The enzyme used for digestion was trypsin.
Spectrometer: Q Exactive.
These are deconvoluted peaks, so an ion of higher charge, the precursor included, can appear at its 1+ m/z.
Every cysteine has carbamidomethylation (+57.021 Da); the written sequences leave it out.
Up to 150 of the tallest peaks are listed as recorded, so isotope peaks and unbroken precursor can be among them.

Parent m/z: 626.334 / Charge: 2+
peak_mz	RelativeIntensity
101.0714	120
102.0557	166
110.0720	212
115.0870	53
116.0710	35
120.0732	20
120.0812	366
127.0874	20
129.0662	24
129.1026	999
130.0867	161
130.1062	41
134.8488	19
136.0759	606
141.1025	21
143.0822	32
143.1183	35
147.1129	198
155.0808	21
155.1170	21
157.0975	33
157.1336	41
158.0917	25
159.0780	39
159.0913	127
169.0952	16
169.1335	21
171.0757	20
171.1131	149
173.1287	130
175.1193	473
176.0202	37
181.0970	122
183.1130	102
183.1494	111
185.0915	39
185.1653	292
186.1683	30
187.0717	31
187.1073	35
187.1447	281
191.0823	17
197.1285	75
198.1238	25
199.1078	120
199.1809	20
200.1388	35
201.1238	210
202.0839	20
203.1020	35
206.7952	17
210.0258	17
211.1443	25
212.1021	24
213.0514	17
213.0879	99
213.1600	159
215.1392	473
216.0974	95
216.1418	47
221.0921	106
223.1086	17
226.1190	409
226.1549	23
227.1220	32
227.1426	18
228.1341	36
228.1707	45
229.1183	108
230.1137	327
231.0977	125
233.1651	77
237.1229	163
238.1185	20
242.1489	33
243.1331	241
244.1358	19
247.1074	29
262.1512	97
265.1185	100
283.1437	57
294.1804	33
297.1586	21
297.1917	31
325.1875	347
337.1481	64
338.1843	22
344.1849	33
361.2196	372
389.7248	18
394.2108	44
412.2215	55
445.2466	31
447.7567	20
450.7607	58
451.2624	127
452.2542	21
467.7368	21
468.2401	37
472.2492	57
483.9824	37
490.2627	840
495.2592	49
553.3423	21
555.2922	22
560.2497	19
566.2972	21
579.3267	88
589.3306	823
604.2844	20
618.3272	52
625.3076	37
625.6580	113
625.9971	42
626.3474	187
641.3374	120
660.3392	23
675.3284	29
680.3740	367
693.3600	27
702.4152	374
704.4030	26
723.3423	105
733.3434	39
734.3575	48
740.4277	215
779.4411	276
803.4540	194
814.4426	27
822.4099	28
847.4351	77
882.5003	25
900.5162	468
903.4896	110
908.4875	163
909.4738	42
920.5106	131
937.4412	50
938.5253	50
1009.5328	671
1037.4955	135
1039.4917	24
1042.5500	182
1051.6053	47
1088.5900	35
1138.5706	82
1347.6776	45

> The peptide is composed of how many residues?
Number of residues: 10.

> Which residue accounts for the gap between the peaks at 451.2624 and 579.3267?
Difference 128.0643, in line with glutamine (Q) (residue mass 128.0586).

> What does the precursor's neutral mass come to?
The value is 1250.653 Da, the product of (m/z − 1.00728) and 2.

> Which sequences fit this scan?
- IETEVTQLYR (confidence 99%)

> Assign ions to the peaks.
y1 (175.1193), y2 (338.1843), y3 (451.2624), y4 (579.3267), y5 (680.3740), y6 (779.4411), y7 (908.4875), y8 (1009.5328), y9 (1138.5706), b2 (243.1331), b3 (344.1849), y1-NH3 (158.0917), a2 (215.1392), imm. Q (101.0714), imm. E (102.0557), imm. Y (136.0759), a2 13C (216.1418), b2 13C (244.1358)

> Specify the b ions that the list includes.
b2 and b3.

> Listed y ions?
y1, y2, y3, y4, y5, y6, y7, y8 and y9.

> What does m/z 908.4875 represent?
Peak at m/z 908.4875, assigned y7: the last 7 residues (EVTQLYR), charge 1+.